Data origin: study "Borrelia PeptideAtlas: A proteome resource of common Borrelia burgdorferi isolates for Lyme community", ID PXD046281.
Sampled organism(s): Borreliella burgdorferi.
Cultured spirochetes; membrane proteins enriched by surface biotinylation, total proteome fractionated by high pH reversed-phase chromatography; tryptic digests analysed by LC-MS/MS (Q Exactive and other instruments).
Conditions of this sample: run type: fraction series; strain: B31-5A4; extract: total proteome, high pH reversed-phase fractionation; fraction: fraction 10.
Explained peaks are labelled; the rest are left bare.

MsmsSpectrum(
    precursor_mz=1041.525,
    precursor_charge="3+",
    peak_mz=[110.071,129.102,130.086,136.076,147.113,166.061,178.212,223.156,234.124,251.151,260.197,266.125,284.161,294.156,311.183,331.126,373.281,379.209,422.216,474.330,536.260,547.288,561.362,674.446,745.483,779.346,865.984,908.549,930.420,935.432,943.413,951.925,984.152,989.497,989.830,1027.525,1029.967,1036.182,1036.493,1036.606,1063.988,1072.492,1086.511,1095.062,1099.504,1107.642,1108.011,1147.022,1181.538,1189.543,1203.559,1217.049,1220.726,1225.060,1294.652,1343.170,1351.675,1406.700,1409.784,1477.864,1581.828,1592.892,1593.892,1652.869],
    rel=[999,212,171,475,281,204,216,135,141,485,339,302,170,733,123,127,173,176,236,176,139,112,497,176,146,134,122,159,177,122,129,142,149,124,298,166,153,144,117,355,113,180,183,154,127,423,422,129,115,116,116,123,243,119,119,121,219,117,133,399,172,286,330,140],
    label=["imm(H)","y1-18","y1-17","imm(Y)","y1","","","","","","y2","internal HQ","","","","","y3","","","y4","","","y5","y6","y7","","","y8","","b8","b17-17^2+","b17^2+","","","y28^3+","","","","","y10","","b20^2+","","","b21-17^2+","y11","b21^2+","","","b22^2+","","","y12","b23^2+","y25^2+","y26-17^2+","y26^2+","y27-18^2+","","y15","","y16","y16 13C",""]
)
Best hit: (+42.01)-IHQNN(+0.98)GLDTENNHN(+0.98)GSLLAGAYAISTLIK
ID confidence: 0.60
Other possibilities: (+42.01)-IHQN(+0.98)NGLDTENNHN(+0.98)GSLLAGAYAISTLIK [0.10]; (+42.01)-IHQ(+0.98)NNGLDTENNHN(+0.98)GSLLAGAYAISTLIK [0.10]; other [0.20]
Localization is not certain.